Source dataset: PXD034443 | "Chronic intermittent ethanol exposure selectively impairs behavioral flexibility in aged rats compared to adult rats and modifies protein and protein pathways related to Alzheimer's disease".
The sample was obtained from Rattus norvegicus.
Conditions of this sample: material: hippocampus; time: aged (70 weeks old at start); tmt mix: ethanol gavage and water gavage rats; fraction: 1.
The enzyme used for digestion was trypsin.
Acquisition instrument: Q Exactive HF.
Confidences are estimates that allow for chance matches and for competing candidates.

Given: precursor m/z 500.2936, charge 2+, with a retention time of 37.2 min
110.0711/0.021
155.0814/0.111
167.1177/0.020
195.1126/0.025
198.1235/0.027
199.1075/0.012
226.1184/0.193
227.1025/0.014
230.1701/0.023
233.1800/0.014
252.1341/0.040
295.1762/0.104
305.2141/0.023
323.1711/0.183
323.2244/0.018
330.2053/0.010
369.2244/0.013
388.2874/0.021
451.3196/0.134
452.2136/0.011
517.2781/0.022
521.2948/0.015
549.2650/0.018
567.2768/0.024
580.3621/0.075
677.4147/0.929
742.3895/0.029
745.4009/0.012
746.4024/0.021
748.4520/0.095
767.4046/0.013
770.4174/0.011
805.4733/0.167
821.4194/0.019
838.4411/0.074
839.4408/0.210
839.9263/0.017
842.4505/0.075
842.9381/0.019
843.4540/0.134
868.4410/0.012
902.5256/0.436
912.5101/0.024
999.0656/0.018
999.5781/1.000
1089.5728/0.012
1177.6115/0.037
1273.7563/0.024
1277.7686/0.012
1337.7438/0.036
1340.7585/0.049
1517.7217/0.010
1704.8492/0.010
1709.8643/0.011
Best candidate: AGPPPEK(+304.21)
P(correct): 80%
Alternative assignments: nothing close
Neutral mass: 998.573 Da
Annotated peaks:
110.0711/0.021 [?]
155.0814/0.111 [?]
167.1177/0.020 [?]
195.1126/0.025 [?]
198.1235/0.027 [a3]
199.1075/0.012 [?]
226.1184/0.193 [b3]
227.1025/0.014 [?]
230.1701/0.023 [?]
233.1800/0.014 [?]
252.1341/0.040 [int GPP]
295.1762/0.104 [a4]
305.2141/0.023 [cleaved tag]
323.1711/0.183 [b4]
323.2244/0.018 [?]
330.2053/0.010 [?]
369.2244/0.013 [?]
388.2874/0.021 [?]
451.3196/0.134 [y1]
452.2136/0.011 [?]
517.2781/0.022 [?]
521.2948/0.015 [?]
549.2650/0.018 [b6]
567.2768/0.024 [?]
580.3621/0.075 [y2]
677.4147/0.929 [y3]
742.3895/0.029 [?]
745.4009/0.012 [?]
746.4024/0.021 [?]
748.4520/0.095 [?]
767.4046/0.013 [?]
770.4174/0.011 [?]
805.4733/0.167 [?]
821.4194/0.019 [?]
838.4411/0.074 [?]
839.4408/0.210 [?]
839.9263/0.017 [?]
842.4505/0.075 [?]
842.9381/0.019 [?]
843.4540/0.134 [?]
868.4410/0.012 [?]
902.5256/0.436 [?]
912.5101/0.024 [?]
999.0656/0.018 [?]
999.5781/1.000 [parent]
1089.5728/0.012 [?]
1177.6115/0.037 [?]
1273.7563/0.024 [?]
1277.7686/0.012 [?]
1337.7438/0.036 [?]
1340.7585/0.049 [?]
1517.7217/0.010 [?]
1704.8492/0.010 [?]
1709.8643/0.011 [?]